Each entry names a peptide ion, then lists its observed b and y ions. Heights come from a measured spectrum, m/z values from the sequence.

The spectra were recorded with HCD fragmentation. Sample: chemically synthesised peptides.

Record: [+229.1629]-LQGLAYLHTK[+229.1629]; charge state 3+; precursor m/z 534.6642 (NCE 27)
307.695: 94.0 y3++, 343.254: 4.0 b1, 364.237: 17.0 y4++, 376.276: 38.0 y1, 445.768: 5.0 y5++
471.313: 3.0 b2, 477.323: 100.0 y2, 481.287: 3.0 y6++, 528.334: 12.0 b3, 563.335: 20.0 b8++
566.340: 2.0 y8++, 613.858: 9.0 b9++, 614.382: 82.0 y3, 641.418: 15.0 b4, 712.456: 54.0 b5
727.466: 8.0 y4, 875.519: 40.0 b6, 890.530: 2.0 y5, 988.603: 29.0 b7

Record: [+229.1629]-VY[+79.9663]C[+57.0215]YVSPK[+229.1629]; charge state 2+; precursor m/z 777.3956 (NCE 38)
329.239: 33.0 b1, 376.276: 46.0 y1, 473.328: 100.0 y2, 560.361: 54.0 y3, 572.268: 14.0 b2
659.429: 13.0 y4, 732.299: 18.0 b3, 822.492: 11.0 y5, 895.362: 28.0 b4, 982.523: 12.0 y6
994.431: 24.0 b5, 1081.463: 9.0 b6, 1225.553: 8.0 y7

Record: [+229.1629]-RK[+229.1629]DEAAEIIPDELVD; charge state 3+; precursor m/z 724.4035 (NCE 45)
233.113: 5.0 y2, 386.271: 2.0 b1, 429.782: 15.0 b3++, 494.303: 6.0 b4++, 529.822: 4.0 b5++
565.340: 10.0 b6++, 629.861: 100.0 b7++, 686.403: 28.0 b8++, 742.945: 8.0 b9++, 848.985: 6.0 b11++
858.556: 2.0 b3, 1258.716: 7.0 b7, 1371.800: 2.0 b8

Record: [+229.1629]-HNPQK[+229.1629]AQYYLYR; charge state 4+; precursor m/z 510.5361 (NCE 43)
175.119: 57.0 y1, 184.118: 12.0 b1++, 241.140: 37.0 b2++, 289.666: 19.0 b3++, 338.182: 19.0 y2
353.695: 5.0 b4++, 355.219: 10.0 b5+++, 367.229: 100.0 b1, 378.898: 6.0 b6+++, 451.266: 24.0 y3
481.272: 76.0 b2, 532.324: 9.0 b5++, 567.843: 5.0 b6++, 578.325: 2.0 b3, 614.330: 25.0 y4
631.872: 4.0 b7++, 667.377: 12.0 y8++, 706.383: 2.0 b4, 713.404: 1.0 b8++, 731.406: 3.0 y9++
777.393: 22.0 y5, 779.933: 3.0 y10++, 905.452: 5.0 y6, 976.489: 7.0 y7

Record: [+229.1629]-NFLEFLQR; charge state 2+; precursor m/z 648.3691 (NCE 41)
175.119: 69.0 y1, 303.178: 9.0 y2, 344.213: 36.0 b1, 416.262: 6.0 y3, 491.282: 44.0 b2
563.330: 30.0 y4, 604.366: 34.0 b3, 692.373: 11.0 y5, 733.408: 100.0 b4, 805.457: 12.0 y6
880.477: 44.0 b5, 952.525: 16.0 y7, 993.561: 9.0 b6

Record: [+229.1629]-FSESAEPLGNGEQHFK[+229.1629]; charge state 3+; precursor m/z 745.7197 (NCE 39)
330.705: 26.0 y3++, 376.276: 71.0 y1, 377.239: 11.0 b1, 464.271: 10.0 b2, 487.766: 8.0 y6++
523.344: 89.0 y2, 544.788: 3.0 y7++, 573.299: 12.0 y8++, 593.313: 21.0 b3, 629.841: 3.0 y9++
660.403: 40.0 y3, 678.367: 11.0 y10++, 680.345: 36.0 b4, 751.382: 54.0 b5, 788.462: 10.0 y4
856.908: 3.0 b14++, 880.425: 100.0 b6, 917.504: 3.0 y5, 974.526: 6.0 y6, 977.478: 6.0 b7
1088.569: 3.0 y7, 1090.562: 7.0 b8, 1145.590: 7.0 y8, 1147.583: 4.0 b9, 1261.626: 3.0 b10
1355.727: 3.0 y10, 1447.690: 2.0 b12

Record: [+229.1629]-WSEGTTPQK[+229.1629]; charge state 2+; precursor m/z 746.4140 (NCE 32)
376.276: 33.0 y1, 416.250: 40.0 b1, 503.282: 16.0 b2, 601.387: 100.0 y3, 632.324: 29.0 b3
689.346: 12.0 b4, 702.435: 20.0 y4, 790.393: 23.0 b5, 803.482: 8.0 y5, 860.504: 31.0 y6
891.441: 45.0 b6, 989.547: 12.0 y7, 1076.578: 43.0 y8, 1116.552: 10.0 b8

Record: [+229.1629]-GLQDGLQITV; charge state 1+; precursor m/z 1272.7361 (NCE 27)
287.192: 3.0 b1, 400.276: 10.0 b2, 528.334: 20.0 b3, 643.361: 94.0 b4, 700.383: 15.0 b5
813.467: 50.0 b6, 873.468: 3.0 y8, 941.525: 93.0 b7, 1054.609: 100.0 b8, 1155.657: 39.0 b9

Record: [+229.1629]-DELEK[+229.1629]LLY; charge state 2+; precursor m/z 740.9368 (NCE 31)
295.165: 1.0 y2, 345.197: 17.0 b1, 474.240: 19.0 b2, 537.316: 35.0 b5++, 587.324: 9.0 b3
593.858: 78.0 b6++, 650.400: 100.0 b7++, 716.366: 25.0 b4, 765.507: 18.0 y4, 894.550: 9.0 y5
1007.634: 12.0 y6, 1073.624: 3.0 b5, 1136.676: 12.0 y7, 1186.708: 2.0 b6

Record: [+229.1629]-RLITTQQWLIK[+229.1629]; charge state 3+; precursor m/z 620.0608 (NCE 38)
193.639: 3.0 b1++, 357.247: 3.0 b4++, 376.276: 82.0 y1, 386.271: 8.0 b1, 407.771: 5.0 b5++
458.795: 2.0 y5++, 471.800: 29.0 b6++, 489.360: 100.0 y2, 499.355: 2.0 b2, 535.830: 82.0 b7++
602.444: 76.0 y3, 612.439: 4.0 b3, 628.869: 30.0 b8++, 685.411: 15.0 b9++, 713.487: 2.0 b4
741.953: 3.0 b10++, 788.523: 32.0 y4, 814.535: 6.0 b5, 916.582: 7.0 y5, 942.593: 14.0 b6
1044.640: 2.0 y6, 1070.652: 21.0 b7, 1256.731: 3.0 b8, 1369.815: 2.0 b9